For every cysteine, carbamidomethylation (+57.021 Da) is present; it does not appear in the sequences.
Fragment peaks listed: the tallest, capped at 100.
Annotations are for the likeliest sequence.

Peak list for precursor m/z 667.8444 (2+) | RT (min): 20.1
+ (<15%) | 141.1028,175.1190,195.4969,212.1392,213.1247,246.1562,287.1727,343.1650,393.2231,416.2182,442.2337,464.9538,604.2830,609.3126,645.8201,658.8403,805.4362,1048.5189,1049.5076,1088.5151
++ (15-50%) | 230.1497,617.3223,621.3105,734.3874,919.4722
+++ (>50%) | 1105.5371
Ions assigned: 175.1190 [y1+], 246.1562 [y2+], 393.2231 [y3+], 621.3105 [y5+], 734.3874 [y6+], 805.4362 [y7+], 919.4722 [y8+], 1048.5189 [y9+], 1105.5371 [y10+], 617.3223 [y11++], 230.1497 [b2+], 287.1727 [b3+], 416.2182 [b4+], 604.2830 [y5-NH3+], 1088.5151 [y10-NH3+], 212.1392 [b2-H2O+], 213.1247 [b2-NH3+], 658.8403 [p-H2O++]
Sequences that fit: {"TKGENAINNFAR": "99%"}
Modified residues: none | Precursor error: +0.3 ppm | Explained intensity: 91% | Backbone bonds with an ion: 10 of 11 | Neutral mass: 1333.674 Da | Termini: one end was not made by the enzyme | Order not fixed by the main ion series: none

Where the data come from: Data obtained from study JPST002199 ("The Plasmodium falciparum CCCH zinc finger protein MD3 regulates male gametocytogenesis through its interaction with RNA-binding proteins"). Recorded for this sample: organism: Plasmodium falciparum. Protease: trypsin. Acquired with HCD fragmentation.